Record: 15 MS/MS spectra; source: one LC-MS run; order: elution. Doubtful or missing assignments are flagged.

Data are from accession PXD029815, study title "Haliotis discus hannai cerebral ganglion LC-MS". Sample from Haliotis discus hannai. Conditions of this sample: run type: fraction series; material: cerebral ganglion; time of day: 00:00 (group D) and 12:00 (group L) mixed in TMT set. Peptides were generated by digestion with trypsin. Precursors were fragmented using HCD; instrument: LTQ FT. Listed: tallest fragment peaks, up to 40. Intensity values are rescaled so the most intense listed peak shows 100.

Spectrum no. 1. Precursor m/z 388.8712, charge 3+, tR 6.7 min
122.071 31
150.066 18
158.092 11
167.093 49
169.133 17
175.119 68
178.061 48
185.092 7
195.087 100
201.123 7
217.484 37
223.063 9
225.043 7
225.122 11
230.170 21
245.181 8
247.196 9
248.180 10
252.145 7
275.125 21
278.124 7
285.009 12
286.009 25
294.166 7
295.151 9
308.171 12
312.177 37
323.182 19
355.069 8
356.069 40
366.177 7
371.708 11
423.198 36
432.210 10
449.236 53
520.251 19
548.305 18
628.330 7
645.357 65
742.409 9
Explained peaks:
175.119 y1
312.177 y2
449.236 y3
225.122 y3^2
548.305 y4
645.357 y5
323.182 y5^2
742.409 y6
371.708 y6^2
195.087 b2
308.171 b3
423.198 b4
520.251 b5
158.092 y1-NH3
294.166 y2-H2O
295.151 y2-NH3
432.210 y3-NH3
628.330 y5-NH3
167.093 a2
275.125 int(HH)
366.177 int(HID)
Possible peptides:
1. GHIDPPVHHR (confidence 99%)
Precursor neutral mass: 1163.592 Da

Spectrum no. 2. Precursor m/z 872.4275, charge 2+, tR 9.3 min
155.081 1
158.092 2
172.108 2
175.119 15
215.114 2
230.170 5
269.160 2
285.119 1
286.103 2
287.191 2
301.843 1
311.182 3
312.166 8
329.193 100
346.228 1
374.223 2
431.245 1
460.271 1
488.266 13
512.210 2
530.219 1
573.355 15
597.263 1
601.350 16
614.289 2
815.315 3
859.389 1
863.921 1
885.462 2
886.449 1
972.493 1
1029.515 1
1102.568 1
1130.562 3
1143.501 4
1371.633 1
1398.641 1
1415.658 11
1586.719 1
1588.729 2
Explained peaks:
175.119 y1
329.193 y3
614.289 y6
859.389 y9
1143.501 y12
287.191 b1
374.223 b2
431.245 b3
488.266 b4
601.350 b5
885.462 b8
972.493 b9
1029.515 b10
1130.562 b11
1415.658 b14
158.092 y1-NH3
215.114 y2-NH3
311.182 y3-H2O
312.166 y3-NH3
597.263 y6-NH3
1398.641 b14-NH3
346.228 a2
460.271 a4
573.355 a5
1102.568 a11
155.081 int(PG)
285.119 int(P(+15.99)GN)
286.103 int(P(+15.99)GD)
530.219 int(P(+15.99)GNSGT)
230.170 intact tag
Possible peptides:
1. (+229.16)-GSGGIP(+15.99)GNSGTP(+15.99)GDPGR (confidence 70%)
2. anything else (confidence 30%)
Precursor neutral mass: 1742.840 Da

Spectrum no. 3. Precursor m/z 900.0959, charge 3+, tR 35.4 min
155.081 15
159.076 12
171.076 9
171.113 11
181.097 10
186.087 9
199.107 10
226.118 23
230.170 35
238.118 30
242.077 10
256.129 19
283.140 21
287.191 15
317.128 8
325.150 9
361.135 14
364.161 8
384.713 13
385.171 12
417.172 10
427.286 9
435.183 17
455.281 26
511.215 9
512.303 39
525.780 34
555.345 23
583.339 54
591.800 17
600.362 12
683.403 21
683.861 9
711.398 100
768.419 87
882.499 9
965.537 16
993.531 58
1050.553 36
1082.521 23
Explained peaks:
287.191 b1
455.281 b3
512.303 b4
583.339 b5
711.398 b6
768.419 b7
993.531 b9
1050.553 b10
427.286 a3
555.345 a5
683.403 a6
965.537 a9
155.081 int(GP)
159.076 int(TG)
171.113 int(GL)
181.097 int(PT-H2O)
186.087 int(QG)
199.107 int(PT)
226.118 int(PQ)
238.118 int(GPT-H2O)
256.129 int(GPT)
283.140 int(QGP)
317.128 int(MGQ)
361.135 int(TGSD)
385.171 int(PTGE)
230.170 intact tag
Possible peptides:
1. (+229.16)-GPAGAQGPQGPTGLSGPTGEMGQTGSDG (confidence 90%)
Precursor neutral mass: 2697.266 Da

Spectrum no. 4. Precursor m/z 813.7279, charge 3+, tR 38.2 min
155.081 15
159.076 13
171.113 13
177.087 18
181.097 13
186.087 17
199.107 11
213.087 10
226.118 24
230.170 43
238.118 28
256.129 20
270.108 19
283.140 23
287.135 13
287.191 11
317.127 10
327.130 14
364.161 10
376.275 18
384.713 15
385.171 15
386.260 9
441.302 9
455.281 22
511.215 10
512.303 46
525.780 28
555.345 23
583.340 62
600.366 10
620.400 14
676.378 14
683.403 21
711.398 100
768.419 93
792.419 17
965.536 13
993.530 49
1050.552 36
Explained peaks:
177.087 y2
287.191 b1
455.281 b3
512.303 b4
583.340 b5
711.398 b6
768.419 b7
993.530 b9
1050.552 b10
159.076 y2-H2O
287.135 y3-H2O
555.345 a5
683.403 a6
965.536 a9
155.081 int(GP)
171.113 int(GL)
181.097 int(PT-H2O)
186.087 int(QG)
199.107 int(PT)
226.118 int(PQ)
238.118 int(GPT-H2O)
256.129 int(GPT)
283.140 int(QGP)
317.127 int(MGQ)
385.171 int(PTGE)
230.170 intact tag
Possible peptides:
1. (+229.16)-GPAGAQGPQGPTGLSGPTGEMGQTG (confidence 90%)
Precursor neutral mass: 2438.162 Da

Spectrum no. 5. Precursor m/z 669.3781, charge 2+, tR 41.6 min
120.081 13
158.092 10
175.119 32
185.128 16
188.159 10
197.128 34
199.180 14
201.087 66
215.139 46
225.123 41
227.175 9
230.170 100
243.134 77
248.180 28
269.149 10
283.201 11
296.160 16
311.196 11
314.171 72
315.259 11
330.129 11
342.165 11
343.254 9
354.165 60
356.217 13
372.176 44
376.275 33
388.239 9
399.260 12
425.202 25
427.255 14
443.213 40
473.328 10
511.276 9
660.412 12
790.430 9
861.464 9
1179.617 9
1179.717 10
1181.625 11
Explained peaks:
175.119 y1
343.254 b1
790.430 b5
861.464 b6
158.092 y1-NH3
315.259 a1
120.081 F immonium
230.170 intact tag
Possible peptides:
1. (+229.16)-IGFENAVTTR isolated at M+1 (confidence 75%)
2. anything else (confidence 25%)
Precursor neutral mass: 1336.742 Da (M+1 peak)

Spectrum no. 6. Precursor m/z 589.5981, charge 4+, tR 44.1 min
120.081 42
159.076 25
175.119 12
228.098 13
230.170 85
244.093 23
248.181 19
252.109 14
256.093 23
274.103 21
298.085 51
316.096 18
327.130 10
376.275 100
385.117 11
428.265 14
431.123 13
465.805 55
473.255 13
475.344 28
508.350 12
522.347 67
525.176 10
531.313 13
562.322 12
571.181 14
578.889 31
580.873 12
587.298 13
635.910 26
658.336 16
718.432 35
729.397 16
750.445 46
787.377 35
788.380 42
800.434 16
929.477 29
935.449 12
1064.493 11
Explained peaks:
376.275 y1
475.344 y2
718.432 y4
465.805 b4^2
522.347 b5^2
578.889 b6^2
635.910 b7^2
750.445 b9^2
230.170 intact tag
Possible peptides:
1. (+229.16)-K(+229.16)LTELINNDHENVK(+229.16) isolated at M+1 (confidence 99%)
Precursor neutral mass: 2354.363 Da (M+1 peak)

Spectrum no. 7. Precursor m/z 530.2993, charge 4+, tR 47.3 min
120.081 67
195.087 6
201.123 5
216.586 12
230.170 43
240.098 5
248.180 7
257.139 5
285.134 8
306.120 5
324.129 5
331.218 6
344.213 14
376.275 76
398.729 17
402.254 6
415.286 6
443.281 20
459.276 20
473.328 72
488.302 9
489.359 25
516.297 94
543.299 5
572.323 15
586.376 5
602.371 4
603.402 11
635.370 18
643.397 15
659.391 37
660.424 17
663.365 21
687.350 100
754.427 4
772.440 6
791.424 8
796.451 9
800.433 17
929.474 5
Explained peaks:
376.275 y1
473.328 y2
602.371 y3
659.391 y4
796.451 y5
398.729 y5^2
543.299 y8^2
331.218 b1
402.254 b2
459.276 b3
516.297 b4
663.365 b5
791.424 b6
488.302 a4
635.370 a5
195.087 int(HG)
257.139 int(FH-CO)
285.134 int(FH)
306.120 int(HGE-H2O)
324.129 int(HGE)
120.081 F immonium
230.170 intact tag
Possible peptides:
1. (+229.16)-TAGGFQQIAAFHGEPK(+229.16) isolated at M+1 (confidence 90%)
Precursor neutral mass: 2117.168 Da (M+1 peak)

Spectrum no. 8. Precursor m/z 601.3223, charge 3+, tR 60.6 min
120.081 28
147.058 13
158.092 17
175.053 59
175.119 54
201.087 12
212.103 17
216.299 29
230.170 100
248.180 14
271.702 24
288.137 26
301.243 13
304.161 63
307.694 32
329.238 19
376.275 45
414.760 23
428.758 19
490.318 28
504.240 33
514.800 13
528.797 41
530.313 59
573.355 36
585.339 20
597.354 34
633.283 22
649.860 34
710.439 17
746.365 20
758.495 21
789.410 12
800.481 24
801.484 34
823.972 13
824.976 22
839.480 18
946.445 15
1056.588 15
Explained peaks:
175.119 y1
304.161 y2
504.240 y4
633.283 y5
746.365 y6
946.445 y8
307.694 b3^2
428.758 b5^2
1056.588 b7
528.797 b7^2
585.339 b8^2
649.860 b9^2
158.092 y1-NH3
597.354 b3-NH3
710.439 b4-NH3
839.480 b5-NH3
230.170 intact tag
Possible peptides:
1. (+229.16)-IRDLEAELEAEQ(+0.98)R (confidence 99%)
Precursor neutral mass: 1800.945 Da

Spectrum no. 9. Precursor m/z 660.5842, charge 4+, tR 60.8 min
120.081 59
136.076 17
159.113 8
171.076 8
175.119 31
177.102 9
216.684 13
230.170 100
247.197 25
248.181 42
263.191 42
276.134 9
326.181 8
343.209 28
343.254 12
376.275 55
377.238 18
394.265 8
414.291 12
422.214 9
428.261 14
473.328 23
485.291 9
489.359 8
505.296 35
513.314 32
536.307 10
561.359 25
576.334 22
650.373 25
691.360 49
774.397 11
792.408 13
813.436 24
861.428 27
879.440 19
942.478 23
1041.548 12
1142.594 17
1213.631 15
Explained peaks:
175.119 y1
343.209 y3
513.314 y5
650.373 y6
813.436 y7
942.478 y8
1041.548 y9
1142.594 y10
1213.631 y11
377.238 b1
505.296 b2
576.334 b3
691.360 b4
792.408 b5
879.440 b6
326.181 y3-NH3
774.397 b5-H2O
861.428 b6-H2O
276.134 int(FQ)
120.081 F immonium
136.076 Y immonium
230.170 intact tag
Possible peptides:
1. (+229.16)-FQADTSVDGFQATVEYHGLPAR isolated at M+1 (confidence 99%)
Precursor neutral mass: 2638.308 Da (M+1 peak)

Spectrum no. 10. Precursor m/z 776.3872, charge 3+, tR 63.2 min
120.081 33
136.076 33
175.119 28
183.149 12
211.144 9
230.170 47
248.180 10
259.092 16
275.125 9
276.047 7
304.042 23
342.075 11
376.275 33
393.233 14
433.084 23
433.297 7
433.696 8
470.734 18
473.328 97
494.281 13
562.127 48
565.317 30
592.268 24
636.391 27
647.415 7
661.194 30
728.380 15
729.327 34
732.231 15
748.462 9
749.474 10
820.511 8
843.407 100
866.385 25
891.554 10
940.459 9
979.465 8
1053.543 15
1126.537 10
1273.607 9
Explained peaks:
175.119 y1
592.268 y5
729.327 y6
866.385 y7
433.696 y7^2
979.465 y8
1126.537 y9
1273.607 y10
393.233 b1
494.281 b2
565.317 b3
728.380 b4
843.407 b5
940.459 b6
1053.543 b7
183.149 int(PI-CO)
211.144 int(PI)
275.125 int(HH)
120.081 F immonium
136.076 Y immonium
230.170 intact tag
Possible peptides:
1. (+229.16)-YTAYDPIFFLHHSNTDR isolated at M+1 (confidence 99%)
Precursor neutral mass: 2326.140 Da (M+1 peak)

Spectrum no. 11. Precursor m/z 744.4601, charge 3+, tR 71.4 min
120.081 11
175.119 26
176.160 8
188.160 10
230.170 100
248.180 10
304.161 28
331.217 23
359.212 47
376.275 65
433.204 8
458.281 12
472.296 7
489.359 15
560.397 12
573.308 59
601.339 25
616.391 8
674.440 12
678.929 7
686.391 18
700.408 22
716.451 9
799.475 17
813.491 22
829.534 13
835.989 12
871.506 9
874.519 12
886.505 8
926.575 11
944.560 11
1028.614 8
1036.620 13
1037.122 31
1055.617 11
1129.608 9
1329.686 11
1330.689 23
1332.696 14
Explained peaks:
376.275 y1
489.359 y2
560.397 y3
674.440 y4
874.519 y6
616.391 y7^2
716.451 y9^2
829.534 y11^2
359.212 b1
458.281 b2
573.308 b3
686.391 b4
799.475 b5
886.505 b6
678.929 b8^2
835.989 b11^2
871.506 b12^2
331.217 a1
230.170 intact tag
Possible peptides:
1. (+229.16)-EVDLLSLK(+229.16)EANAIK(+229.16) isolated at M+1 (confidence 99%)
Precursor neutral mass: 2230.358 Da (M+1 peak)

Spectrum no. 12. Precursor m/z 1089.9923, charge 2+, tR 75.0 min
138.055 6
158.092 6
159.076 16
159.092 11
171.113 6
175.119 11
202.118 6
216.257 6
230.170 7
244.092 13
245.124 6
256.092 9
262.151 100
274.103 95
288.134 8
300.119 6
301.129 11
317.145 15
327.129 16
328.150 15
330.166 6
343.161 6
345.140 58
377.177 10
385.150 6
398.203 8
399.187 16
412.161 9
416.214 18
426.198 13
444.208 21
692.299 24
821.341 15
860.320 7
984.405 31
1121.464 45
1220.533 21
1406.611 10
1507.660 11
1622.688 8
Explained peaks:
175.119 y1
262.151 y2
377.177 y3
692.299 y5
821.341 y6
984.405 y7
1121.464 y8
1220.533 y9
1406.611 y10
1507.660 y11
1622.688 y12
159.076 b2
274.103 b3
345.140 b4
444.208 b5
158.092 y1-NH3
245.124 y2-NH3
256.092 b3-H2O
327.129 b4-H2O
426.198 b5-H2O
317.145 a4
416.214 a5
171.113 int(AV)
244.092 int(GDA)
288.134 int(TW)
301.129 int(HY)
330.166 int(LDT)
343.161 int(GDAV)
159.092 W immonium
Possible peptides:
1. TGDAVLDTWVHYEWEDSR (confidence 99%)
Precursor neutral mass: 2177.970 Da

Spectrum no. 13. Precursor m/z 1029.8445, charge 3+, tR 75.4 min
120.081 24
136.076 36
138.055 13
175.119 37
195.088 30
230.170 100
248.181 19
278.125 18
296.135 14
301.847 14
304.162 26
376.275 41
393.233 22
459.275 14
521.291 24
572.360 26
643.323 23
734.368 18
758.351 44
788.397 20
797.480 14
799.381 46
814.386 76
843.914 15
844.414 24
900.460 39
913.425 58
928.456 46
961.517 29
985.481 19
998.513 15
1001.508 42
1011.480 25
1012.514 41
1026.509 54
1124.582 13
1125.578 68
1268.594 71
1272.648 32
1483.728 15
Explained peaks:
175.119 y1
304.162 y2
814.386 y6
1268.594 y10
393.233 b1
521.291 b2
799.381 b4
913.425 b5
1026.509 b6
1125.578 b7
1272.648 b8
843.914 b12-H2O^2
844.414 b12-NH3^2
900.460 b13-H2O^2
998.513 a6
195.088 int(HG)
278.125 int(GHT-H2O)
296.135 int(GHT)
120.081 F immonium
136.076 Y immonium
230.170 intact tag
Possible peptides:
1. (+229.16)-YQYDNLVFHGHTIPELDHMLEER isolated at M+2 (confidence 99%)
Precursor neutral mass: 3086.512 Da (M+2 peak)

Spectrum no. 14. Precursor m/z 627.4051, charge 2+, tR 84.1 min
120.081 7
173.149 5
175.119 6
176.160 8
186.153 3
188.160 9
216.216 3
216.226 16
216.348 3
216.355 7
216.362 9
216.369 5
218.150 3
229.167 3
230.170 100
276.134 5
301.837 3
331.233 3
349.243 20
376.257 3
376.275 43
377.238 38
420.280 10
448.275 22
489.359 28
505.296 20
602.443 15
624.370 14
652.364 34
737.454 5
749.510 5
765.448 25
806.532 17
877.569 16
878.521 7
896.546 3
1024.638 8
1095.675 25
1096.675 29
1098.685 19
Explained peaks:
376.275 y1
489.359 y2
602.443 y3
749.510 y4
806.532 y5
877.569 y6
377.238 b1
448.275 b2
505.296 b3
652.364 b4
765.448 b5
349.243 a1
420.280 a2
624.370 a4
737.454 a5
276.134 int(AGF)
120.081 F immonium
230.170 intact tag
Possible peptides:
1. (+229.16)-FAGFLLK(+229.16) (confidence 99%)
Precursor neutral mass: 1252.796 Da

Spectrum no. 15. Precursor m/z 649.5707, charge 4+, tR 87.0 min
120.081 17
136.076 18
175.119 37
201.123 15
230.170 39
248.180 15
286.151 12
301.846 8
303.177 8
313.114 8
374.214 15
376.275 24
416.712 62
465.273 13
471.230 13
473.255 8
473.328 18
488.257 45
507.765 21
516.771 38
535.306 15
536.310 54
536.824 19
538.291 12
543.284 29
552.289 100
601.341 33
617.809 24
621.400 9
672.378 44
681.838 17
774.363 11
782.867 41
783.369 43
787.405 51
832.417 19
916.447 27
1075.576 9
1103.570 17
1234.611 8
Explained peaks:
175.119 y1
303.177 y2
374.214 y3
488.257 y4
601.341 y5
672.378 y6
787.405 y7
916.447 y8
832.417 b5
416.712 b5^2
473.255 b6^2
516.771 b7^2
1103.570 b8
552.289 b8^2
1234.611 b9
617.809 b9^2
681.838 b10^2
782.867 b12^2
286.151 y2-NH3
471.230 y4-NH3
507.765 b7-H2O^2
543.284 b8-H2O^2
1075.576 a8
201.123 int(IS)
230.170 intact tag
783.369 b12^2 M+1
Possible peptides:
1. (+229.16)-RMEADISAMQSDLEDAINAQR isolated at M+2 (confidence 99%)
Precursor neutral mass: 2594.254 Da (M+2 peak)